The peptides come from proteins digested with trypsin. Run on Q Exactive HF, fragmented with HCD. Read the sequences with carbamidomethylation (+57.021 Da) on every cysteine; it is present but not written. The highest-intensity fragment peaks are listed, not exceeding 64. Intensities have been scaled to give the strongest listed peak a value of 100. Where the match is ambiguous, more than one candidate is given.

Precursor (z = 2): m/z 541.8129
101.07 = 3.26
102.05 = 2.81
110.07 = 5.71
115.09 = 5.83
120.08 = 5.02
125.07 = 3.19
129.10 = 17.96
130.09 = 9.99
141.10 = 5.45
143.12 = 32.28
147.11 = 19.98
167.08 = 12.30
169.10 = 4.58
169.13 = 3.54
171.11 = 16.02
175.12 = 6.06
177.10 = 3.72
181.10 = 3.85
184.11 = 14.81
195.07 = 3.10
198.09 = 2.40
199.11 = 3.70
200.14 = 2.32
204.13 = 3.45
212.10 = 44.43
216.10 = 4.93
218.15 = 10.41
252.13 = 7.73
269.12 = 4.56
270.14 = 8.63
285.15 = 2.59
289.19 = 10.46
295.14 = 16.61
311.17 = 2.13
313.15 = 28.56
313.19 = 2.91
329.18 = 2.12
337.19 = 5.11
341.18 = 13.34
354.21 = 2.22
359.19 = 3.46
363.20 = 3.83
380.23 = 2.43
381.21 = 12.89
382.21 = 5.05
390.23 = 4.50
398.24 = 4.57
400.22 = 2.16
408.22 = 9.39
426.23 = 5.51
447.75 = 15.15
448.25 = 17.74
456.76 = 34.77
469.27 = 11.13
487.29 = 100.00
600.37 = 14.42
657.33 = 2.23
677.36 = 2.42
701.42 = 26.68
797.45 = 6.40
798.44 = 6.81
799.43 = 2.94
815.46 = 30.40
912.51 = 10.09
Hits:
1) VAPNTIPTAAK [99%]
PTMs: none | Chemical formula: C48H83N13O15 | Monoisotopic mass: 1081.6132 Da | Mass error: -1.8 ppm | Explained intensity: 83% | Backbone bonds with an ion: 9 of 10 | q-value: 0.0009 | Neutral mass: 1081.611 Da | Residues whose order the peaks leave open: V1-A2
Fragment annotation: 147.11 (y1 +K); 218.15 (y2 +A); 289.19 (y3 +A); 390.23 (y4 +T); 487.29 (y5 +P); 600.37 (y6 +I); 701.42 (y7 +T); 815.46 (y8 +N); 912.51 (y9 +P); 456.76 (y9 2+); 171.11 (b2 +VA); 382.21 (b4 +PN); 129.10 (y1-H2O); 130.09 (y1-NH3); 200.14 (y2-H2O); 469.27 (y5-H2O); 797.45 (y8-H2O); 798.44 (y8-NH3); 447.75 (y9-H2O 2+); 448.25 (y9-NH3 2+); 143.12 (a2); 354.21 (a4); 141.10 (int(AP-CO)); 169.10 (int(AP)); 181.10 (int(PT-H2O)); 184.11 (int(PN-CO)); 198.09 (int(NT-H2O)); 199.11 (int(PT)); 212.10 (int(PN)); 216.10 (int(NT)); 252.13 (int(PTA-H2O)); 270.14 (int(PTA)); 295.14 (int(PNT-H2O)); 311.17 (int(NTI-H2O)); 313.15 (int(PNT)); 329.18 (int(NTI)); 341.18 (int(PTAA)); 426.23 (int(PNTI))